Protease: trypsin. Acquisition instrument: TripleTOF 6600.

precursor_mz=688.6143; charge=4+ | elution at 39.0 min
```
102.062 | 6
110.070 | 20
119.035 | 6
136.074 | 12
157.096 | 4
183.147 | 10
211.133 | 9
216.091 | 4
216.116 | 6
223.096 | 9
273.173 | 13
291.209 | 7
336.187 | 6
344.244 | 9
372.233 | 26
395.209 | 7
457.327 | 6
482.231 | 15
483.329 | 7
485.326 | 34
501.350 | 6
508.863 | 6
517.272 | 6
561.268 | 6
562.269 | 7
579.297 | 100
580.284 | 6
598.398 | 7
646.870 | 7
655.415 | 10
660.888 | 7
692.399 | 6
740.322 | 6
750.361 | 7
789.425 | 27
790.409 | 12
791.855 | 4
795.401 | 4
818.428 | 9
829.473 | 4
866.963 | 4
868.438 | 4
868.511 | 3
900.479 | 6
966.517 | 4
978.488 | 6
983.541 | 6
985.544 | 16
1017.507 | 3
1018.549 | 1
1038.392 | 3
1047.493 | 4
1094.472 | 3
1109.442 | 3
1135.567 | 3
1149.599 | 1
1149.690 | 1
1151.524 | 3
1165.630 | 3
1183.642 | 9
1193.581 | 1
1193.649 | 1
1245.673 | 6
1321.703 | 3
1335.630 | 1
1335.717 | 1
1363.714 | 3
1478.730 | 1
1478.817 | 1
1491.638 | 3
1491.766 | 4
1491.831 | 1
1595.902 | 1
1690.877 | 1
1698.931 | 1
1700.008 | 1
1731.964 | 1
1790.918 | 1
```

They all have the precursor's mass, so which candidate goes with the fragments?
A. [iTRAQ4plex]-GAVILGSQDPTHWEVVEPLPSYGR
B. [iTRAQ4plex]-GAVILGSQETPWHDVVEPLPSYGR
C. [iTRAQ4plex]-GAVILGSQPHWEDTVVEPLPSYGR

Option A. In terms of matched b and y ions, the counts are 12 for A, 10 for B and 10 for C.

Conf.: 99%
Assignments:
immonium H: 110.07
immonium Y: 136.07
b2: 273.17
a3: 344.24
b3: 372.23
y3: 395.21
a4: 457.33
y4: 482.23
b4: 485.33
y5-H2O: 561.27
y5-NH3: 562.27
y5: 579.30
b5: 598.40
b6: 655.42
internal PTHWEV: 750.36
y7: 789.43
b14²⁺: 818.43
b9: 985.54
b11-H2O: 1165.63
b11: 1183.64